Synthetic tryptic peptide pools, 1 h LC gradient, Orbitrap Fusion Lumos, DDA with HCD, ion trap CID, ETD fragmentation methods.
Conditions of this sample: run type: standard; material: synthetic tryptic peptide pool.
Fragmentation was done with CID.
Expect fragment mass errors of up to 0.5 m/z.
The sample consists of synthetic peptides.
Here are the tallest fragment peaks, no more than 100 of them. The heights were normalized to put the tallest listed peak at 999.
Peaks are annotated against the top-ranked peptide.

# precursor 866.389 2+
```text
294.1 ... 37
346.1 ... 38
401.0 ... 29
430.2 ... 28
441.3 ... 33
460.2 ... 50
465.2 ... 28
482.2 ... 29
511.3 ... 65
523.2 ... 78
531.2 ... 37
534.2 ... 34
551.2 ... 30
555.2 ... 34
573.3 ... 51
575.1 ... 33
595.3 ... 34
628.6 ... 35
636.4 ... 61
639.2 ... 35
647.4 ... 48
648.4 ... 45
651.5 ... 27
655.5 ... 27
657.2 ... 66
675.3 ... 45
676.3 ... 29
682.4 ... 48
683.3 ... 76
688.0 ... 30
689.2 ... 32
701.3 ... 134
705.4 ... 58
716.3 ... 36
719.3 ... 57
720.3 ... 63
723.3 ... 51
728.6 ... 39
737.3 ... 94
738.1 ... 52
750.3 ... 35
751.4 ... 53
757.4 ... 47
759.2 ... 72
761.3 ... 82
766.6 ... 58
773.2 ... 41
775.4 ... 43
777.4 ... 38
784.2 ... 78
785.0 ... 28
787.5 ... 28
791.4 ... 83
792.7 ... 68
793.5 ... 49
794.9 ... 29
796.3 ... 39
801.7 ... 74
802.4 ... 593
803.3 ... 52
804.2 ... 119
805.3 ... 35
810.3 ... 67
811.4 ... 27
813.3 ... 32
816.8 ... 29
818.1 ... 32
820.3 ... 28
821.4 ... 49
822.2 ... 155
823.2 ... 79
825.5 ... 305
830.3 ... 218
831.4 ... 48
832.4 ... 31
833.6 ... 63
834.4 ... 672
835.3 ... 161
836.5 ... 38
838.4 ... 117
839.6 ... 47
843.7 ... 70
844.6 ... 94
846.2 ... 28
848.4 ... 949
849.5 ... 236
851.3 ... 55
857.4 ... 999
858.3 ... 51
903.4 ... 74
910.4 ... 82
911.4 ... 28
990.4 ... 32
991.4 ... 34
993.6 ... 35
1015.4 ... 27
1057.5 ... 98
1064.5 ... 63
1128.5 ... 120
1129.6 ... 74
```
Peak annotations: 294.1 y2; 595.3 y5; 682.4 y6; 796.3 y7; 910.4 y8; 1057.5 y9; 1128.5 y10; 737.3 y13²⁺; 675.3 b6; 822.2 b7; 804.2 b7-H2O; 857.4 precursor-H2O²⁺; 823.2 b7 M+1; 911.4 y8 M+1; 1129.6 y10 M+1
Call: EEC(cam)GKAFNNSSTLM(ox)K
Reliability: 0.80
Also possible: EEC(cam)GKAFNC(cam)SSTLKT (0.15)
Different peptides fit this precursor.